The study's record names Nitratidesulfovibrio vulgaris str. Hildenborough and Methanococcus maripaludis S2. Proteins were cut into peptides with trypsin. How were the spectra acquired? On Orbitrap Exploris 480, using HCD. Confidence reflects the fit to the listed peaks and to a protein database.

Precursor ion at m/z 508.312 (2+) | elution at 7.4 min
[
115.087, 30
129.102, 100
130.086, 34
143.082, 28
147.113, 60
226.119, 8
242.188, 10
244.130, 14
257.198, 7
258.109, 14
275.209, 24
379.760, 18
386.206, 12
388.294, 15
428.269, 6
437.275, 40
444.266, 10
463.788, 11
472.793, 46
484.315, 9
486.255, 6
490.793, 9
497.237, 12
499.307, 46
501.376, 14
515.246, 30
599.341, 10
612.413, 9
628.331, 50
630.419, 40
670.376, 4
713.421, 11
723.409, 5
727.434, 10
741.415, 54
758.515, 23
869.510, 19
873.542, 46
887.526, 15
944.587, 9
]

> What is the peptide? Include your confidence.
1. AADKEILKK - 0.99

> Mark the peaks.
- y1-H2O, 129.10
- y1, 147.11
- b7, 741.42
- b6, 628.33
- y8++, 472.79
- precursor-H2O++, 499.31
- y7, 873.54
- y5, 630.42
- y7++, 437.28
- y1-NH3, 130.09
- b5, 515.25
- a2, 115.09
- b2, 143.08
- y2, 275.21
- y6, 758.52
- b8, 869.51
- y6++, 379.76
- y3, 388.29
- b3, 258.11
- y4, 501.38
- int(DK), 244.13
- b5-H2O, 497.24
- b4, 386.21
- y8-H2O++, 463.79
- a7, 713.42
- int(LK), 242.19
- int(KEIL), 484.32
- y5-H2O, 612.41
- y8, 944.59
- y2-H2O, 257.20
- y7-H2O++, 428.27
- int(DKEI), 486.26
- b7-H2O, 723.41

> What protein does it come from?
Coenzyme F420 hydrogenase subunit beta (fruB, Q6LXG6, Methanococcus maripaludis), residues 15 to 23.